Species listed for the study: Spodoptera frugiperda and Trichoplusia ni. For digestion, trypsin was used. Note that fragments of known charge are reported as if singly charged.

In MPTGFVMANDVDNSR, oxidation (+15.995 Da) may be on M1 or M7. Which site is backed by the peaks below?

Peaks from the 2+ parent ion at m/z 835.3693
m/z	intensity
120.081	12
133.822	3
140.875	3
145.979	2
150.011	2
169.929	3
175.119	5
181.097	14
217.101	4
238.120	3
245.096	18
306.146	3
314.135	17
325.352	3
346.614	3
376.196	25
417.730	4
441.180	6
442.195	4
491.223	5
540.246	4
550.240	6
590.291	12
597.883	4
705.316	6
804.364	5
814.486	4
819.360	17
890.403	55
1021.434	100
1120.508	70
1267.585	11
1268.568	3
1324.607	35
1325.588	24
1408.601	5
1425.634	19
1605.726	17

The modification is placed on M1, which gives M(+15.99)PTGFVMANDVDNSR. The ion evidence from y9 at 1021.434, y10 at 1120.508 and y12 at 1324.607 matches a modified M1 and not a modification on M7.

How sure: 0.99
Explained peaks: 120.081 immonium F | 175.119 y1 | 181.097 b2-CH4SO | 217.101 a2 | 245.096 b2 | 306.146 TGF internal | 376.196 y3 | 491.223 y4 | 550.240 b5 | 590.291 y5 | 705.316 y6 | 819.360 y7 | 890.403 y8 | 1021.434 y9 | 1120.508 y10 | 1267.585 y11 | 1324.607 y12 | 1408.601 b13 | 1425.634 y13